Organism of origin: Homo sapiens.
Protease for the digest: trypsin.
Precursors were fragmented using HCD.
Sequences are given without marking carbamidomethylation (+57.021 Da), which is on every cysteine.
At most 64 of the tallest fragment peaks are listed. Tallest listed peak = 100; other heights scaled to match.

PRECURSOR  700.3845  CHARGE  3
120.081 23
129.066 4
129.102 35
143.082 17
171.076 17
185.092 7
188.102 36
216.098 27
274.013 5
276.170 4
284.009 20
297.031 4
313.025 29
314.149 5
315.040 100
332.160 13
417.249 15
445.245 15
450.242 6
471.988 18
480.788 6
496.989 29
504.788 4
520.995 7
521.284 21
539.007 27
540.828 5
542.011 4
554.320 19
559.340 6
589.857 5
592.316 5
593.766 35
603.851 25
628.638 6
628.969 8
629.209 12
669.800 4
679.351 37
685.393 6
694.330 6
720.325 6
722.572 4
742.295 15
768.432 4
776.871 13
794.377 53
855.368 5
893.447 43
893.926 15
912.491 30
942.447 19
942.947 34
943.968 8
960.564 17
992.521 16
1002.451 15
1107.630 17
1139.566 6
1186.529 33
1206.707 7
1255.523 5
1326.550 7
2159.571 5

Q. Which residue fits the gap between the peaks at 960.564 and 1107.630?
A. Gap: 147.066 | Match: phenylalanine (F) | Residue mass: 147.068

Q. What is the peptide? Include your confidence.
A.
1. FKSSARAIVFVVDSAAFQR (0.98)

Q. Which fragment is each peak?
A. immonium F 120.081; b2+ 276.170; b4+ 450.242; b9++ 480.788; y4+ 521.284; b10++ 554.320; y5+ 592.316; b11++ 603.851; y6+ 679.351; y7+ 794.377; y8+ 893.447; y17++ 912.491; b9+ 960.564; y9+ 992.521; b10+ 1107.630; y10+ 1139.566; b11+ 1206.707

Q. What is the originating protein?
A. Signal recognition particle receptor subunit beta (SRPRB, Q9Y5M8), residues 132 to 150.

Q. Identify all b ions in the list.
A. b2, b4, b9, b10 and b11.

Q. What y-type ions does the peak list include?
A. y4, y5, y6, y7, y8, y9, y10 and y17.

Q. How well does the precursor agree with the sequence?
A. Error -0.3 ppm vs. calculated m/z 700.3847.